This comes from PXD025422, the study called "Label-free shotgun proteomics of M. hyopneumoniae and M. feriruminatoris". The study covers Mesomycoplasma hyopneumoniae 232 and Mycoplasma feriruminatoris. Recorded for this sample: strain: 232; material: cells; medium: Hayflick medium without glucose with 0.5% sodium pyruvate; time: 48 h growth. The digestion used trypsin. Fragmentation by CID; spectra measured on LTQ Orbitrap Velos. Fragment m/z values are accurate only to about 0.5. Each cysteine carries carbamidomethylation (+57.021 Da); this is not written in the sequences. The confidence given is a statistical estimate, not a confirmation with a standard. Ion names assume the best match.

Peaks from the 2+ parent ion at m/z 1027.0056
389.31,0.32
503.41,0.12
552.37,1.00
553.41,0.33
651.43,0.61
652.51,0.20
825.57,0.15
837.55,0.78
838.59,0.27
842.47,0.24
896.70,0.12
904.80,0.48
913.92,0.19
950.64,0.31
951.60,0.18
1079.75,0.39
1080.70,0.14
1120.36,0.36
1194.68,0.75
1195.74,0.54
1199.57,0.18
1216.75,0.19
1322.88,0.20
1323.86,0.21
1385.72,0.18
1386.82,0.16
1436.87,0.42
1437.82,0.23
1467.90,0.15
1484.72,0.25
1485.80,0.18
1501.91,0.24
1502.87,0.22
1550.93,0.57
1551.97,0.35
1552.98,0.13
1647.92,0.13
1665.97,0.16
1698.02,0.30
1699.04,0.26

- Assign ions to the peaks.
  y3 +LEK 389.31, y4 +Y 552.37, y5 +V 651.43, y6 +W 837.55, y7 +L 950.64, y8 +E 1079.75, y9 +D 1194.68, y10 +Q 1322.88, y11 +N 1436.87, y12 +N 1550.93, y13 +F 1698.02, y14²⁺ +Q 913.92, b4 503.41, b10 1216.75, b12 +WV 1501.91, y14-H2O²⁺ 904.80, b7-NH3 842.47, b10-NH3 1199.57, b11-NH3 1385.72, b12-NH3 1484.72, b13-NH3 1647.92, y4 13C 553.41, y5 13C 652.51, y6 13C 838.59, y7 13C 951.60, y8 13C 1080.70, y9 13C 1195.74, b11-NH3 13C 1386.82, y11 13C 1437.82, b12-NH3 13C 1485.80, b12 13C 1502.87, y12 13C 1551.97, y13 13C 1699.04

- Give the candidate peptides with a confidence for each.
  LNQFNNQDELWVYLEK
ID confidence: near certain